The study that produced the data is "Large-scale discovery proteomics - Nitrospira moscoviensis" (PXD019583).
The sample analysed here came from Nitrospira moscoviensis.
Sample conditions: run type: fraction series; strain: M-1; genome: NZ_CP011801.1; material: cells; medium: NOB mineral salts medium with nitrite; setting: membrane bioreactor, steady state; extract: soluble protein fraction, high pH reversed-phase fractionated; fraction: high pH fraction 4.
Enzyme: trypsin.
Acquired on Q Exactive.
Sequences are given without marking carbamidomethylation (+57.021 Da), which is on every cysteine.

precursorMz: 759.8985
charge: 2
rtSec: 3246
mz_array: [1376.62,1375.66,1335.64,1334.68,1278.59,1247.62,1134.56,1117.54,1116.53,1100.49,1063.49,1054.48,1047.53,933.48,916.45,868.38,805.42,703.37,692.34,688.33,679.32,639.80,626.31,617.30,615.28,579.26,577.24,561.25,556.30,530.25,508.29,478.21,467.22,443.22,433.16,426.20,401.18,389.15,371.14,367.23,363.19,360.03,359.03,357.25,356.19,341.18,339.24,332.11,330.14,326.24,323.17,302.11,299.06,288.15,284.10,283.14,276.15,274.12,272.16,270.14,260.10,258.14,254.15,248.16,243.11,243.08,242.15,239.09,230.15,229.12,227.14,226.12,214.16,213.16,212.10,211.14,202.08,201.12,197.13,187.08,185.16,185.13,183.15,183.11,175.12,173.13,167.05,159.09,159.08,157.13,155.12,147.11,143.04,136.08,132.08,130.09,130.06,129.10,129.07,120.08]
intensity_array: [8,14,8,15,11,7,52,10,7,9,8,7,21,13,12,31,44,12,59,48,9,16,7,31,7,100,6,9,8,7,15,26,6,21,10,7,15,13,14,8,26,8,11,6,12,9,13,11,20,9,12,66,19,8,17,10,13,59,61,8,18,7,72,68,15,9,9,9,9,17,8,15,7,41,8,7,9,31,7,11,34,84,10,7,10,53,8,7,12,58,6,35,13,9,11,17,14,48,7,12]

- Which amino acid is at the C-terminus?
  Lysine (K).

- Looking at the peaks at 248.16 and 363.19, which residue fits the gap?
  The residue matching the gap of 115.03 is aspartate (D), residue mass 115.03.

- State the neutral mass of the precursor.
  Using (m/z − 1.00728) × 2, the mass is 1517.782 Da.

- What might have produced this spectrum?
  LASLSNQLITDDTK
Probability correct: 0.99

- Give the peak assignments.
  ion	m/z
y5	579.26
b2	185.13
b3-H2O	254.15
y2	248.16
b3	272.16
y6	692.34
a2	157.13
internal-SL-CO	173.13
y10	1134.56
y1-H2O	129.10
y7	805.42
y1	147.11
internal-SL	201.12
y4	478.21
y3	363.19
internal-LSNQ	443.22
y9	1047.53
internal-SNQ	330.14
y1-NH3	130.09
y12	1334.68
internal-NQ	243.11
y8	933.48
internal-AS	159.08
y8-NH3	916.45
internal-NQL	356.19
internal-TDD	332.11
internal-TDDT	433.16
internal-SN	202.08
y5-H2O	561.25
internal-QL	242.15
y2-H2O	230.15
internal-SLS	288.15
internal-SLS-H2O	270.14
b4-H2O	367.23
internal-QL-CO	214.16
internal-SL-H2O	183.11

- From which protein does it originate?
  HTH HARE-type domain-containing protein (NITMOv2_0042, A0A0K2G697), residues 59 to 72.

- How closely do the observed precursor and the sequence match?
  The theoretical m/z is 759.9041, which gives an error of -7.4 ppm.

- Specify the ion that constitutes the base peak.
  That's y5 at m/z 579.26, in other words the last 5 residues (TDDTK), charge 1+.